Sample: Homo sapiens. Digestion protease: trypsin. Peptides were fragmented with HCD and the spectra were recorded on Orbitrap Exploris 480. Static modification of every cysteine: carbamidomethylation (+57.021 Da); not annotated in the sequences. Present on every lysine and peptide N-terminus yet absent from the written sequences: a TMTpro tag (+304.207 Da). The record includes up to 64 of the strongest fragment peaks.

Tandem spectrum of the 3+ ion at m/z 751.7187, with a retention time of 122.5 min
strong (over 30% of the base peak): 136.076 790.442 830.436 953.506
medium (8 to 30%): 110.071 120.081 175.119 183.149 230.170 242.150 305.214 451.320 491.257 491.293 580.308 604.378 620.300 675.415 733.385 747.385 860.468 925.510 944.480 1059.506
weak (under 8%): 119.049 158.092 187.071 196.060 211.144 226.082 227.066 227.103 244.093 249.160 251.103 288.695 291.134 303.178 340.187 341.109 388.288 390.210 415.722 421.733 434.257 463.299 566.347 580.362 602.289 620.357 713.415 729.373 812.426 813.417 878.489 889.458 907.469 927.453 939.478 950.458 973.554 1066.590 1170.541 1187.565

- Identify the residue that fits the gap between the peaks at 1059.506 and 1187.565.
  The distance between the peaks is 128.059, which fits the residue mass of glutamine (Q), 128.059.

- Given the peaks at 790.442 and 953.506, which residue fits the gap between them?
  That is a gap of 163.064, so it matches tyrosine (Y) (residue mass 163.063).

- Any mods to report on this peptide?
  No, none.

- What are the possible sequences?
  #1 WLADYLQDNPIETSGAR, 0.99

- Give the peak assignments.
  b4 = 790.442, imm. Y = 136.076, y8 = 830.436, b5 = 953.506, b1 = 491.293, y6 = 620.300, b2 = 604.378, y5 = 491.257, y9 = 944.480, int(PI-CO) = 183.149, y1 = 175.119, y10 = 1059.506, b3 = 675.415, y7 = 733.385, tag ion = 305.214, a5 = 925.510, int(LQ) = 242.150, y4 = 390.210, a1 = 463.299, b6 = 1066.590, y11 = 1187.565, y6-H2O = 602.289, int(QD) = 244.093, int(PI) = 211.144, y11-NH3 = 1170.541, y3 = 303.178, y1-NH3 = 158.092, int(PIE) = 340.187, int(AD) = 187.071, y8-H2O = 812.426, y9-NH3 = 927.453, y8^2+ = 415.722, y8-NH3 = 813.417

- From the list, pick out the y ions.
  y1, y3, y4, y5, y6, y7, y8, y9, y10 and y11.

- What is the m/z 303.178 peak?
  mz=303.178; ion=y3; description=the last 3 residues (GAR), charge 1+

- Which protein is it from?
  Slit homolog 3 protein (SLIT3, O75094), residues 447 to 463.

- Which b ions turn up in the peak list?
  b1, b2, b3, b4, b5 and b6.